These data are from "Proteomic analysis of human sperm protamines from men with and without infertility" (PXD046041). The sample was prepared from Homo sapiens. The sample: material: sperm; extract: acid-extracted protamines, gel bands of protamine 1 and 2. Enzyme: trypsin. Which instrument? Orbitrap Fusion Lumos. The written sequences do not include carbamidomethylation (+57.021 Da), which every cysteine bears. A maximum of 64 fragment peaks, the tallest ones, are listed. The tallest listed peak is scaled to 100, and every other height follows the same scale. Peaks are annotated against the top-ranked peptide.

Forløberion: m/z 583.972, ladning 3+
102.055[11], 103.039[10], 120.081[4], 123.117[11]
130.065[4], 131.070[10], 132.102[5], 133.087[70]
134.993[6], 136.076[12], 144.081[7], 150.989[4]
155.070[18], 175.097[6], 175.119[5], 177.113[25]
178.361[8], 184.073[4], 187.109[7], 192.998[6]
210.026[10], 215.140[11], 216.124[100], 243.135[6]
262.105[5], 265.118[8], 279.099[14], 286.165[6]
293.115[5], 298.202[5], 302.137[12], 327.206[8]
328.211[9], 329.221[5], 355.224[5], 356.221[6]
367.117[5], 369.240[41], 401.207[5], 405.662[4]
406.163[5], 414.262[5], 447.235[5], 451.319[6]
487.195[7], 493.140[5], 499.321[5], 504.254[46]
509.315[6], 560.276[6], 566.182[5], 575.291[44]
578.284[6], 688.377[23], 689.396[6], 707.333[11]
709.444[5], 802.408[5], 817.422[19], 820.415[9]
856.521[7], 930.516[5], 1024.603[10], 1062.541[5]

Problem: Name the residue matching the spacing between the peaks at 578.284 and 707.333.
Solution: gap=129.049; residue=glutamate (E); residue mass=129.043

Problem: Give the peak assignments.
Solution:
  175.119 y(1) +R
  447.235 y(4) +NAS
  504.254 y(5) +G
  575.291 y(6) +A
  688.377 y(7) +L
  817.422 y(8) +E
  930.516 y(9) +L
  293.115 b(2) +EY
  578.284 b(5) +LTA
  707.333 b(6) +E
  820.415 b(7) +I
  1062.541 b(9) +LE
  560.276 b(5)-H2O
  802.408 b(7)-H2O
  102.055 a(1)
  265.118 a(2)
  302.137 internal TAE
  356.221 internal EIL
  136.076 imm Y

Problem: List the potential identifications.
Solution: EYLTAEILELAGNASR [0.99]